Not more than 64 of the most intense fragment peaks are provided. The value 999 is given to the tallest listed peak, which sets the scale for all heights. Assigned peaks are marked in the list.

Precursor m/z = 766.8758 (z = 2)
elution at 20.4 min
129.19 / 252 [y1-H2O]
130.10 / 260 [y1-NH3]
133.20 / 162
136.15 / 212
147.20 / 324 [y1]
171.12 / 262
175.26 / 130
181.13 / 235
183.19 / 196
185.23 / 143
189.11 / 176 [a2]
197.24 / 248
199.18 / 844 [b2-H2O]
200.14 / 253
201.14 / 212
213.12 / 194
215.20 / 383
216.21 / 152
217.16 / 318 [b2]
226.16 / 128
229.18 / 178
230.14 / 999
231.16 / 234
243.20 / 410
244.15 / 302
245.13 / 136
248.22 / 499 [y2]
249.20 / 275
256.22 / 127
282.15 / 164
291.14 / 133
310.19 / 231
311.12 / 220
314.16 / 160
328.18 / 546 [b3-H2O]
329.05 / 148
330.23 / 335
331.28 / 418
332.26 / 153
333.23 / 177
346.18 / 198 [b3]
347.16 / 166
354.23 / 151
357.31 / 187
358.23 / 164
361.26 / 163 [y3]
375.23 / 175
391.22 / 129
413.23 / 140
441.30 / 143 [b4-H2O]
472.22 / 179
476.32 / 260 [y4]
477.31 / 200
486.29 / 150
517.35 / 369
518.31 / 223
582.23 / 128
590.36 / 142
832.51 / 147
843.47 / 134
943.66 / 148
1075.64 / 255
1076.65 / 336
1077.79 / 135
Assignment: ESEIDQNQLDITK
Chance of being right: 99%
PTMs: none
Monoisotopic mass: 1531.7366 Da
Mass error: +0.3 ppm
Bond coverage: 6 of 12
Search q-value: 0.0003
Protein's organism: Apis mellifera
Measured neutral mass: 1531.737 Da

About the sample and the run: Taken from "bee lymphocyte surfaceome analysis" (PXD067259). This one is from Apis mellifera. Sample conditions: material: hemocytes; extract: cell-surface tryptic shaving peptides. The peptides come from proteins digested with trypsin. Recorded with HCD fragmentation (instrument: Orbitrap Exploris 240). Low-resolution MS/MS; allow 0.5 m/z on fragment masses.